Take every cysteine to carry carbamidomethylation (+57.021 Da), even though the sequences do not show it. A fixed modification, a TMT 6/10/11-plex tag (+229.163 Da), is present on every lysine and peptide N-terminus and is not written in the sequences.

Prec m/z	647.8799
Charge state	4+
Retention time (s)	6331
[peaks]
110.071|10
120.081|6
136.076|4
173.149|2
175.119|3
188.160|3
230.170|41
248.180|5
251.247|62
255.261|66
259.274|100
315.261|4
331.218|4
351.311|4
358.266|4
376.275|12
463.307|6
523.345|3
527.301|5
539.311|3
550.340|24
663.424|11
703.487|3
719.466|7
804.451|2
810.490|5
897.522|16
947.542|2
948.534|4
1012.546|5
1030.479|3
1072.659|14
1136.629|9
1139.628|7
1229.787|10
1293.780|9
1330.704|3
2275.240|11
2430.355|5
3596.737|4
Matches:
- TSTIKDKDDSFLSSK (0.99)
Mods: only the fixed ones | Calculated mass: 2587.4880 Da | Precursor error: +1.0 ppm | Share of listed intensity explained: 27% | Backbone bonds with an ion: 8 of 14 | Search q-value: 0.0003 | Precursor neutral mass: 2587.490 Da
Interpreted peaks: 120.081 (F immonium); 230.170 (whole tag); 331.218 (b1); 358.266 (y1-H2O); 376.275 (y1); 463.307 (y2); 550.340 (y3); 663.424 (y4); 810.490 (y5); 897.522 (y6); 1012.546 (y7)

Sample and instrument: Sample organism: Mytilus galloprovincialis. Enzymatic digestion was performed using trypsin. Instrument = LTQ Orbitrap Elite.